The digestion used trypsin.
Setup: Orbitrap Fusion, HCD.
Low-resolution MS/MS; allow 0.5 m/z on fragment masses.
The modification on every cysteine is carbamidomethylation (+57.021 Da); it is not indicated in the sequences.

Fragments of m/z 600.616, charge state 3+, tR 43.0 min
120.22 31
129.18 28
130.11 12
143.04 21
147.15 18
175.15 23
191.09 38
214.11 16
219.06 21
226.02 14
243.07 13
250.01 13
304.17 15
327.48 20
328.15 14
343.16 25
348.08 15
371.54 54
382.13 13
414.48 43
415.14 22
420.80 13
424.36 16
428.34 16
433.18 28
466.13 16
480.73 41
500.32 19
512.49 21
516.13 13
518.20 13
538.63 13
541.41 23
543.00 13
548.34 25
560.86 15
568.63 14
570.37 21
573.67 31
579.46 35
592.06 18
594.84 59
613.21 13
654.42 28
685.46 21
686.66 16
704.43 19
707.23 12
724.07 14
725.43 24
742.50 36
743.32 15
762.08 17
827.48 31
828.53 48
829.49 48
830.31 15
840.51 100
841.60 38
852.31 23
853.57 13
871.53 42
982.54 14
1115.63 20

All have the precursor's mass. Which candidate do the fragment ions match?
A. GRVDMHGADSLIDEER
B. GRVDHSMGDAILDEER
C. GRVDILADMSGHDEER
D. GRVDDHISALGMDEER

C
The b and y ions that match come to 9 for A, 12 for B, 24 for C and 10 for D.

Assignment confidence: 99%
Explained peaks:
175.15,y1
304.17,y2
433.18,y3
548.34,y4
685.46,y5
343.16,y5²⁺
742.50,y6
480.73,y8²⁺
538.63,y9²⁺
573.67,y10²⁺
214.11,b2
428.34,b4
541.41,b5
654.42,b6
725.43,b7
840.51,b8
1115.63,b11
420.80,b8²⁺ or y11³⁺
594.84,precursor-H2O³⁺
743.32,y6+i
841.60,b8+i